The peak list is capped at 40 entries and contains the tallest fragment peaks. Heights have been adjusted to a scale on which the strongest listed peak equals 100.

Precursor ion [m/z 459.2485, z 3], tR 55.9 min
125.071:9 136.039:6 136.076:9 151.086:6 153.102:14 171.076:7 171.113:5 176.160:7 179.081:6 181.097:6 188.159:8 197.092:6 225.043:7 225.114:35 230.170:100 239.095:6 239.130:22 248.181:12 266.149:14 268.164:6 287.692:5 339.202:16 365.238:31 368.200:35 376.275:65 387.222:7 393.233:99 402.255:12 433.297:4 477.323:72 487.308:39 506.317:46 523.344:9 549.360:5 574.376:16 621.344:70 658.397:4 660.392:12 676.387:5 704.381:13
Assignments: imm. Y (136.076); cleaved tag (230.170); y3 2+ (287.692); a1 (365.238); y1 (376.275); b1 (393.233); y2 (477.323); b2 (506.317); y3 (574.376); b3 (621.344); b4-H3PO4 (704.381)
Best match: [TMT6plex]-YLDT[Phospho]PTK[TMT6plex]
Posterior probability: 99%
Also possible: none found
Modifications: a TMT 6/10/11-plex tag on the N-terminus, phosphorylation on T4 and a TMT 6/10/11-plex tag on K7 | Elemental formula: C54[13C]8H101N10[15N]2O20P | Calculated monoisotopic mass: 1374.7202 Da | Precursor error: +2.5 ppm | Share of listed intensity explained: 61% | Source protein: Methylcytosine dioxygenase TET3 (TET3, O43151) | Location: 805-811 | Protein's organism: Homo sapiens | Observed mass: 1374.724 Da | Residues whose order the peaks leave open: none

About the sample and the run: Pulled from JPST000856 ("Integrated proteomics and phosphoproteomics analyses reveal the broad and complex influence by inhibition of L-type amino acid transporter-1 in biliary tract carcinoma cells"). Sample: Homo sapiens. Sample details: strain: KKU-213; material: biliary tract cancer cells; extract: IMAC phosphopeptide enrichment. Enzymatic digestion was performed using trypsin. Measured on Q Exactive.